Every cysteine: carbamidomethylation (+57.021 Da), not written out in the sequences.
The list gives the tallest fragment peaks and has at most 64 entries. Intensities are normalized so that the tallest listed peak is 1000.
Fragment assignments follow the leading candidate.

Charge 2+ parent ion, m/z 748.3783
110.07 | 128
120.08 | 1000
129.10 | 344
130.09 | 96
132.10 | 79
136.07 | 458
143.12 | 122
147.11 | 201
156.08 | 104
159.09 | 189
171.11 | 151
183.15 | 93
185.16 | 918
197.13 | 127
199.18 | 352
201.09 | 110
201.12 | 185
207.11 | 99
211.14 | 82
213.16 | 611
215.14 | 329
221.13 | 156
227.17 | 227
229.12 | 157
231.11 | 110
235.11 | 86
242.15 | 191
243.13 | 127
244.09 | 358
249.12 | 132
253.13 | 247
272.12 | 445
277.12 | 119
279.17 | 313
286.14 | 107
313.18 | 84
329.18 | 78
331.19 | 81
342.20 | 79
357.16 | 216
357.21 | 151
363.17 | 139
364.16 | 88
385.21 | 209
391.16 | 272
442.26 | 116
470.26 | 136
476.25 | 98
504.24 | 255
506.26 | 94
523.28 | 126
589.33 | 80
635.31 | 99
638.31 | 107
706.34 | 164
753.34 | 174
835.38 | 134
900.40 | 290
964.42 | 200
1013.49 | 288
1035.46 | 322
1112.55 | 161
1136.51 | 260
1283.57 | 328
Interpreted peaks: 120.08 (imm F); 129.10 (y(1)-H2O); 130.09 (y(1)-NH3); 147.11 (y(1)); 185.16 (a(2)); 213.16 (b(2)); 506.26 (y(4)); 706.34 (y(6)); 835.38 (y(7)); 964.42 (y(8)); 1035.46 (y(9)); 1136.51 (y(10)); 1283.57 (y(11))
Proposed peptide: IVFTAEEAEEMVK
Certainty: 90%
Modified residues: none
Elemental formula: C66H106N14O23S
Share of listed intensity explained: 35%
Bond coverage: 8 of 12
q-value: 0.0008
Observed mass: 1494.742 Da

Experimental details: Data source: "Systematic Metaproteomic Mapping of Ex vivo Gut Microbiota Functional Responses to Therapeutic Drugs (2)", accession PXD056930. Experimental condition: organism: human gut metagenome; material: feces (ex vivo cultured gut microbiota). The protein sample was treated with trypsin for digestion. Acquisition: HCD on Orbitrap Exploris 480.